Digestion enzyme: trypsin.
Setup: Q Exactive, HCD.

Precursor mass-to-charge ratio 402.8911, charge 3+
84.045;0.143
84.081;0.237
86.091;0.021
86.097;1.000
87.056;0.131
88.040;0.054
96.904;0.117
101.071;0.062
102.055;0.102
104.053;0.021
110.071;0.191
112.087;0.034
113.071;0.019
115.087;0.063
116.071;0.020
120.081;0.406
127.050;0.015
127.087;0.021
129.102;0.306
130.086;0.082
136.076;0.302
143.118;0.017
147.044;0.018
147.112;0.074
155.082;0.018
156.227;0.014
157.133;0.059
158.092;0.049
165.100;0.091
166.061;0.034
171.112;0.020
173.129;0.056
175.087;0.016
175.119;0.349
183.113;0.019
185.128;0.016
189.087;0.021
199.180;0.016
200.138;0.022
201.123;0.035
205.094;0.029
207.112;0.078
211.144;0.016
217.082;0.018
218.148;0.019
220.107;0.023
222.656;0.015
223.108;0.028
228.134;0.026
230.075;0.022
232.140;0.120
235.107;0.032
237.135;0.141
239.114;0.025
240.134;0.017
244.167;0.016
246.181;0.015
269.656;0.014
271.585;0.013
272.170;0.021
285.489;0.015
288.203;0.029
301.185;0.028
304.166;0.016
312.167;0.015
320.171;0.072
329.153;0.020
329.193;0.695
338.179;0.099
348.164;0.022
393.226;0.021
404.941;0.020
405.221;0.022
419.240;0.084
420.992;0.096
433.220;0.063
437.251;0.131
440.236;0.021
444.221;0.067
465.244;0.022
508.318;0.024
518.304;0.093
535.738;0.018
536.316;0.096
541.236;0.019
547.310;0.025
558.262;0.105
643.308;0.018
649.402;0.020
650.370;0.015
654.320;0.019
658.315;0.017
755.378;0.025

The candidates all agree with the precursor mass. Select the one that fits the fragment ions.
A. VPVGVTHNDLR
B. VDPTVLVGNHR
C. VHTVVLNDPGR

Option C: VHTVVLNDPGR. The matched b and y ions number 4 for A, 1 for B and 11 for C.

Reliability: high, 99%
Annotation:
86.097,Imm-L/I
329.193,y3
175.119,y1
110.071,Imm-H
237.135,b2
437.251,b4
87.056,Imm-N
232.140,y2
558.262,y5
338.179,b3
536.316,b5
518.304,b5-H2O
165.100,y3^2
419.240,b4-H2O
320.171,b3-H2O
444.221,y4
173.129,TV-CO internal
88.040,Imm-D
158.092,y1-NH3
201.123,TV internal
112.087,Imm-R-NH3
228.134,LN internal
239.114,HT internal
200.138,LN-CO internal
230.075,ND internal
127.087,PG-CO internal
649.402,b6
541.236,y5-NH3
654.320,y6-NH3
183.113,TV-H2O internal
155.082,PG internal
312.167,y3-NH3